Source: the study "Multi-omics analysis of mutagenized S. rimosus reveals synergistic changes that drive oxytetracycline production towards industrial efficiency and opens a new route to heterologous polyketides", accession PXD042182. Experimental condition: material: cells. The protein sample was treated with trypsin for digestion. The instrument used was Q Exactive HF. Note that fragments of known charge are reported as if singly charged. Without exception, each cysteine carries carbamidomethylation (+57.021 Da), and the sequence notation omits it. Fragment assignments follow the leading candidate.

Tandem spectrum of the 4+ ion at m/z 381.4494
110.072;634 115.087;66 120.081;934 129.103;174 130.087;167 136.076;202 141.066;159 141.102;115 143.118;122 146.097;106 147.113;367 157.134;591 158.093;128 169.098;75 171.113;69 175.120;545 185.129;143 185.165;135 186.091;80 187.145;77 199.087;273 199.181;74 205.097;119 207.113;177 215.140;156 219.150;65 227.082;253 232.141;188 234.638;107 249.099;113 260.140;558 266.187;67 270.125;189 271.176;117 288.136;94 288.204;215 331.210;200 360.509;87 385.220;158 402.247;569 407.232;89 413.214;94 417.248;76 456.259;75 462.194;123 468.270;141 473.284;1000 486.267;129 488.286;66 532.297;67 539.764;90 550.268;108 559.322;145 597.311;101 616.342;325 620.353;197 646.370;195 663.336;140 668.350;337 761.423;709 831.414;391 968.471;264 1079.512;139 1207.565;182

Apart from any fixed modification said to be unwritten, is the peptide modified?
No modification to report.

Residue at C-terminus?
Arginine, symbol R.

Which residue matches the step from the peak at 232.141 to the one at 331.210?
gap=99.069; residue=valine (V); residue mass=99.068

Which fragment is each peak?
175.120 = y1 +R; 232.141 = y2 +G; 331.210 = y3 +V; 468.270 = y4 +H; 234.638 = y4(2+); 597.311 = y5 +E; 668.350 = y6 +A; 831.414 = y7 +Y; 968.471 = y8 +H; 185.129 = b2 +AI; 158.093 = y1-NH3; 1079.512 = y9-NH3; 539.764 = y9-H2O(2+); 1207.565 = y10-H2O; 157.134 = a2; 110.072 = immonium H; 136.076 = immonium Y

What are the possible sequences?
1. AILEQHYAEHVGR, probability 0.99

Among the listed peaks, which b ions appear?
b2.